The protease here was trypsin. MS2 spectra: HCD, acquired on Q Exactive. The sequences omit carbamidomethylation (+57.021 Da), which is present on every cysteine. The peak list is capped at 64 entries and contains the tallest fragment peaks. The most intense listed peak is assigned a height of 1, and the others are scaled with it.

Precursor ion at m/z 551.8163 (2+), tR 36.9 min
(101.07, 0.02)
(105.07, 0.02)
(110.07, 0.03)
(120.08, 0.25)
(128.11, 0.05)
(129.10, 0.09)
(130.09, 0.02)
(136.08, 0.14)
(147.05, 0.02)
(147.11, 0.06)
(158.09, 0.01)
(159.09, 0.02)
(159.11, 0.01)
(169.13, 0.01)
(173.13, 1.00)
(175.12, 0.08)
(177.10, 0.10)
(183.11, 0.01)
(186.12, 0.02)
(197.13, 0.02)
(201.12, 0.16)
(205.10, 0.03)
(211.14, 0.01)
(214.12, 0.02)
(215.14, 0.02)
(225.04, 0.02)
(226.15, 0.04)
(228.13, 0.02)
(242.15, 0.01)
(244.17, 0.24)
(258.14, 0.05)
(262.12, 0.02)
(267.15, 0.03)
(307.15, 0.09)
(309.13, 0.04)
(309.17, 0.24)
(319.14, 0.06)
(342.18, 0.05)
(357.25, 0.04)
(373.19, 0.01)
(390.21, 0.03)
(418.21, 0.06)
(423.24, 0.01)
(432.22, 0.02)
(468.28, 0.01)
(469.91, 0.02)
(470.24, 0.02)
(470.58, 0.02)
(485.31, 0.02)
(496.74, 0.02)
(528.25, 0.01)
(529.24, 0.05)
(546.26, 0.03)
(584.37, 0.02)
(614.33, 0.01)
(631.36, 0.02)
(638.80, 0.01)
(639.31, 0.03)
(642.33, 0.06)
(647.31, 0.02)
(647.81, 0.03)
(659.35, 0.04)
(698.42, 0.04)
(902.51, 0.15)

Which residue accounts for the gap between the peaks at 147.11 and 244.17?
With a residue mass of 97.05, proline (P) matches the gap of 97.06.

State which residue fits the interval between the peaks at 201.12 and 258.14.
The spacing comes out at 57.02. That corresponds to glycine (G), residue mass 57.02.

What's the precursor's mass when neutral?
Mass (neutral) 1101.618 Da, computed as (m/z − 1.00728) × 2.

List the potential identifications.
* SIGFNVQIPK | near certain, 99%

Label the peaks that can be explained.
101.07: imm Q
120.08: imm F
129.10: y1-18
130.09: y1-17
147.11: y1
173.13: a2
177.10: int(GF-28)
183.11: b2-18
186.12: int(NV-28)
201.12: b2
205.10: int(GF)
211.14: int(IP)
214.12: int(NV)
226.15: y2-18
228.13: int(VQ)
242.15: int(QI)
244.17: y2
258.14: b3
262.12: int(FN)
319.14: int(GFN)
342.18: int(NVQ)
357.25: y3
418.21: int(GFNV)
432.22: int(IGFN)
468.28: y4-17
485.31: y4
584.37: y5
698.42: y6
902.51: y8

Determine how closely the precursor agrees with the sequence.
Against the calculated m/z of 551.8164, the error is -0.2 ppm.

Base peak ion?
That's a2 at m/z 173.13, in other words the first 2 residues (SI), charge 1+, minus CO.

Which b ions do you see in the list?
b2 and b3.

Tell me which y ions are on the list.
y1, y2, y3, y4, y5, y6 and y8.